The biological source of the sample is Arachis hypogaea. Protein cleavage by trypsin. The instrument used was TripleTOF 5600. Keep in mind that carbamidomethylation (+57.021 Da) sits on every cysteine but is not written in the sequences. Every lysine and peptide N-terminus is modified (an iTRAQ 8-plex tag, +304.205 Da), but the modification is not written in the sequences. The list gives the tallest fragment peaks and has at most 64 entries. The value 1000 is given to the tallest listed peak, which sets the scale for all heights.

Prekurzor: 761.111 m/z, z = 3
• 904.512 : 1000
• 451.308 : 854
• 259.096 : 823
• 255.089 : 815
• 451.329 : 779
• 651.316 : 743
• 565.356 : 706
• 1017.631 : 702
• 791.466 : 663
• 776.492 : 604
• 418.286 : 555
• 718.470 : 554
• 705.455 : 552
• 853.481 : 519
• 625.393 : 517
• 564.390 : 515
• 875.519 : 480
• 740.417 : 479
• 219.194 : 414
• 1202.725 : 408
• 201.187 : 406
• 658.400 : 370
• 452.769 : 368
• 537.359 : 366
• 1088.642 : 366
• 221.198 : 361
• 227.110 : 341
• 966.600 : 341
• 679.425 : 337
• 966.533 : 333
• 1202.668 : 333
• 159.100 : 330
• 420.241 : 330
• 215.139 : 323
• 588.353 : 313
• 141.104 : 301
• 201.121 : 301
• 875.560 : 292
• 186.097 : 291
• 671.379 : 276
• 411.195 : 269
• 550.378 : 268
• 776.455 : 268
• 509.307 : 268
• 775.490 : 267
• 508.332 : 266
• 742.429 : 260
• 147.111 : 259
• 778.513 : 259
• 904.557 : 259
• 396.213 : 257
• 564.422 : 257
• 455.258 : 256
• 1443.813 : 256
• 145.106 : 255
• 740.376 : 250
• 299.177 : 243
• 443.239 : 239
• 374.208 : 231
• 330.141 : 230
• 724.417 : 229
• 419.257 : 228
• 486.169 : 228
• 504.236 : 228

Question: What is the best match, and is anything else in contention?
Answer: LFPEIIANILLDSSK
Assignment confidence: 99%

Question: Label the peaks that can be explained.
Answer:
- 451.329: y1
- 565.356: b2
- 588.353: y8-18^2
- 625.393: y3
- 740.417: y4
- 791.466: b4
- 853.481: y5
- 904.557: b5
- 966.600: y6
- 1017.631: b6
- 1202.725: b8